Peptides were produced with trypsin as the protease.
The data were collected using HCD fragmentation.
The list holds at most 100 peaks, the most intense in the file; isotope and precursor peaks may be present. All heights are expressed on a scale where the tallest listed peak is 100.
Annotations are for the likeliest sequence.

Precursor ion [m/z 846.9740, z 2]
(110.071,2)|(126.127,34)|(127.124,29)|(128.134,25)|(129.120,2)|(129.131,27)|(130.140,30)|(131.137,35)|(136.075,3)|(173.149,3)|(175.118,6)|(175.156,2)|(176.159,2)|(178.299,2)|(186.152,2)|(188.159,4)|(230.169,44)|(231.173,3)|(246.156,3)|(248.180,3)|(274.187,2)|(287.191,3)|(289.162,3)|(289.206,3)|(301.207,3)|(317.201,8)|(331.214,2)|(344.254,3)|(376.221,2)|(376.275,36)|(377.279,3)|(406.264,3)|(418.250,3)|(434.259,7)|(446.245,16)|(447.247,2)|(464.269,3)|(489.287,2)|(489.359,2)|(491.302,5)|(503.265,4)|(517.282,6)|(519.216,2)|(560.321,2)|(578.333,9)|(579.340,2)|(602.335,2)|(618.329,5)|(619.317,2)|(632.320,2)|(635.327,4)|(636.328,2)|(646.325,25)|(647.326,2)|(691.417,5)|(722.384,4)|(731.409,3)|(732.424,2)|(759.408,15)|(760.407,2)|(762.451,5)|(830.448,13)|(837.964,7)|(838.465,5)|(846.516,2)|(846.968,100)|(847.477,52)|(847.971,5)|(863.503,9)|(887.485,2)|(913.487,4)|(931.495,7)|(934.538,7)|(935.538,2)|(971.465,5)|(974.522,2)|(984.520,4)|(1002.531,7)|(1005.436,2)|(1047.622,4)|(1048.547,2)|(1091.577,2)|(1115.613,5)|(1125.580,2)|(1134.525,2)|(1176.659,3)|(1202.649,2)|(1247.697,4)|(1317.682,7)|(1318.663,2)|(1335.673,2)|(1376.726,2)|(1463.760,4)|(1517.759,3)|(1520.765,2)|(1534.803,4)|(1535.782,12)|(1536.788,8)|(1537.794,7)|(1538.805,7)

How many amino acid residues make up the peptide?
Residues: 12.

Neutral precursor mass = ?
Take the m/z, subtract 1.00728, multiply what remains by 2, and you get 1691.933 Da.

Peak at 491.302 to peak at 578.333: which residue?
Gap of 87.031 observed, consistent with residue mass 87.032 for serine (S).

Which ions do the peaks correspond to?
376.275 -> y1+ +K[+229.1629], 491.302 -> y2+ +D, 578.333 -> y3+ +S, 691.417 -> y4+ +L, 762.451 -> y5+ +A, 863.503 -> y6+ +T, 934.538 -> y7+ +A, 1047.622 -> y8+ +L, 1176.659 -> y9+ +E, 1247.697 -> y10+ +A, 317.201 -> b1+ +[+229.1629]-S, 446.245 -> b2+ +E, 517.282 -> b3+ +A, 646.325 -> b4+ +E, 759.408 -> b5+ +L, 830.448 -> b6+ +A, 931.495 -> b7+ +T, 1002.531 -> b8+ +A, 1115.613 -> b9+ +L, 1202.649 -> b10+ +S, 1317.682 -> b11+ +D, 560.321 -> y3-H2O+, 913.487 -> b7-H2O+, 984.520 -> b8-H2O+, 289.206 -> a1+, 418.250 -> a2+, 489.287 -> a3+, 618.329 -> a4+, 731.409 -> a5+, 837.964 -> prec-H2O++, 846.968 -> prec++, 230.169 -> cleaved tag, 126.127 -> reporter ion, 127.124 -> reporter ion, 128.134 -> reporter ion, 129.131 -> reporter ion, 130.140 -> reporter ion, 131.137 -> reporter ion, 231.173 -> cleaved tag iso1, 377.279 -> y1+ iso1, 447.247 -> b2+ iso1, 579.340 -> y3+ iso1, 647.326 -> b4+ iso1, 760.407 -> b5+ iso1, 838.465 -> prec-H2O++ iso1, 847.477 -> prec++ iso1, 935.538 -> y7+ iso1

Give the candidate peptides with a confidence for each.
[+229.1629]-SEAELATALSDK[+229.1629]
Match probability: 99%

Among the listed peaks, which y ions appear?
y1, y2, y3, y4, y5, y6, y7, y8, y9 and y10.

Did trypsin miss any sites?
None were missed.

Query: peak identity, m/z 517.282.
Ion b3+ is the peak at m/z 517.282: the first 3 residues (SEA), charge 1+.

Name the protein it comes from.
Lamin-B2 (Lmnb2, P21619, Mus musculus), residues 137 to 148.